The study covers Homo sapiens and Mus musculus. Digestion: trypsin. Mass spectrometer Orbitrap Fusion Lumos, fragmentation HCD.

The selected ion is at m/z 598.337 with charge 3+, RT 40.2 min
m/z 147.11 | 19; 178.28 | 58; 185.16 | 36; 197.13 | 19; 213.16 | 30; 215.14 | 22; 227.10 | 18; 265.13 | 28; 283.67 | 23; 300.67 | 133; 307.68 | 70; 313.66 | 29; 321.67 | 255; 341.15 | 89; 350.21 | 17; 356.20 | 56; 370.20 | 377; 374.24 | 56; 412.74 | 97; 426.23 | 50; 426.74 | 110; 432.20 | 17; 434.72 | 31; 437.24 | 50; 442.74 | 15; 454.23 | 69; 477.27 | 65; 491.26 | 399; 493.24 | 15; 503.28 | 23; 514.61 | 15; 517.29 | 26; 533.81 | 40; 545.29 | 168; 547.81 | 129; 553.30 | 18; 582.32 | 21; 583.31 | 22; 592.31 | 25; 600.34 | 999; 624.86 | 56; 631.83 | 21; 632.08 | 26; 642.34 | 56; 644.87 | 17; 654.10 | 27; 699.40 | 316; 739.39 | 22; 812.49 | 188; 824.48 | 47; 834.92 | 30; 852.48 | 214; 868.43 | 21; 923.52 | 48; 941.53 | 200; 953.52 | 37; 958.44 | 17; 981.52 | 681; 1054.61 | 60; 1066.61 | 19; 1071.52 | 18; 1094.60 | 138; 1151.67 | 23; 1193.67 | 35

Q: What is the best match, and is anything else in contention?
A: LSRGMPPLEIVPENIK 0.99

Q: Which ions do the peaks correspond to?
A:
ion	m/z
y1+	147.11
internal IV-CO	185.16
internal VP	197.13
internal IV	213.16
internal PE	227.10
y5++	300.67
b6++	321.67
internal PEN	341.15
y6++	350.21
b7++	370.20
y3+	374.24
b8++	426.74
internal SRGM	432.20
internal PPLE	437.24
internal PENI	454.23
b9++	491.26
y4+	503.28
a5+	517.29
b5+	545.29
b10++	547.81
y5-H2O+	582.32
y5-NH3+	583.31
y5+	600.34
y11++	624.86
b6+	642.34
y6+	699.40
b7+	739.39
y7+	812.49
a8+	824.48
b8+	852.48
y8-H2O+	923.52
y8+	941.53
a9+	953.52
b9+	981.52
y9+	1054.61
a10+	1066.61
b10+	1094.60
y10+	1151.67
b11+	1193.67

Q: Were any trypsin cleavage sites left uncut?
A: 1 in total, after R3.